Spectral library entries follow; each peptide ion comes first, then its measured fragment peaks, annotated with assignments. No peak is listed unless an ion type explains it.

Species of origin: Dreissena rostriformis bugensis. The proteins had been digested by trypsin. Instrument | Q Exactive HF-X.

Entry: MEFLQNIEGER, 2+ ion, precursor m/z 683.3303
1234.608, int 7 (y10)
1105.557, int 48 (y9)
958.496, int 45 (y8)
845.410, int 67 (y7)
828.391, int 27 (y7-NH3)
827.403, int 11 (y7-H2O)
717.352, int 56 (y6)
700.319, int 7 (y6-NH3)
603.305, int 20 (y5)
490.224, int 35 (y4)
408.159, int 47 (b3)
361.185, int 32 (y3)
277.118, int 6 (internal EF)
261.159, int 27 (internal FL)
261.091, int 100 (b2)
249.124, int 8 (internal EF-CO)
243.133, int 6 (internal IE)
243.109, int 7 (internal QN)
242.149, int 11 (internal LQ)
233.165, int 31 (internal FL-CO)
233.096, int 46 (a2)
228.135, int 9 (internal NI)
225.123, int 6 (internal IE-H2O)
215.139, int 19 (internal IE-CO)
175.119, int 46 (y1)
120.081, int 65 (imm F)
104.053, int 25 (imm M)
102.055, int 11 (imm E)
101.071, int 10 (imm Q)
Reliability: 0.99

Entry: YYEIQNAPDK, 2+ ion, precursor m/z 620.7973
1077.517, int 8 (y9)
914.457, int 24 (y8)
896.432, int 5 (y8-H2O)
785.417, int 16 (y7)
672.327, int 8 (y6)
655.301, int 10 (y6-NH3)
612.291, int 10 (p-NH3^2+)
544.265, int 10 (y5)
456.174, int 6 (b3)
430.229, int 8 (y4)
359.193, int 33 (y3)
327.132, int 14 (b2)
299.139, int 57 (a2)
244.131, int 6 (y2-H2O)
147.112, int 20 (y1)
136.076, int 100 (imm Y)
130.087, int 11 (y1-NH3)
129.102, int 45 (y1-H2O)
101.071, int 23 (imm Q)
Reliability: 0.98